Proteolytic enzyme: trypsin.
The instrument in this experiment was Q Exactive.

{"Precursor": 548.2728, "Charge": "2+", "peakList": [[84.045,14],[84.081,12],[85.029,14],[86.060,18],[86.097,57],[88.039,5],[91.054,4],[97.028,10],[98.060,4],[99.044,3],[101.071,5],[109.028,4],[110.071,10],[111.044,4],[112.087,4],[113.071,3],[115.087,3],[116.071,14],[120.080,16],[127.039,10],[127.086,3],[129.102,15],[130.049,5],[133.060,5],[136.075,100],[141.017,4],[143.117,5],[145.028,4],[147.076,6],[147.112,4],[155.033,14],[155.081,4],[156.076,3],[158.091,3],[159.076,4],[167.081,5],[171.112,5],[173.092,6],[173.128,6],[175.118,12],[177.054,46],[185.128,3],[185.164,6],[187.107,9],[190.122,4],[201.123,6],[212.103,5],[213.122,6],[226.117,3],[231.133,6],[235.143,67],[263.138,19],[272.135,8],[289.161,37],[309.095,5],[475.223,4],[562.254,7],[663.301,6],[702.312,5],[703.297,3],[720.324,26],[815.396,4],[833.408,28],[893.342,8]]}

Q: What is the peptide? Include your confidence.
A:
#1 YVLGTSADNR (confidence 99%)

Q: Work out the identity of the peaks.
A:
- 86.097: immonium L/I
- 88.039: immonium D
- 112.087: immonium R-NH3
- 136.075: immonium Y
- 143.117: internal LG-CO
- 158.091: y1-NH3
- 159.076: internal GT
- 171.112: internal LG
- 175.118: y1
- 235.143: a2
- 263.138: b2
- 272.135: y2-NH3
- 289.161: y2
- 475.223: y4
- 562.254: y5
- 663.301: y6
- 702.312: y7-H2O
- 703.297: y7-NH3
- 720.324: y7
- 815.396: y8-H2O
- 833.408: y8

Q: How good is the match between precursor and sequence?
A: Error -4.2 ppm vs. calculated m/z 548.2751.

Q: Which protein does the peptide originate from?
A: Pectin lyase A (pelA, Q01172), residues 199 to 208 (not unique: other genes encoding it, 3).

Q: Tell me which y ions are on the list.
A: y1, y2, y4, y5, y6, y7 and y8.

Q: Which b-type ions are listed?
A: b2.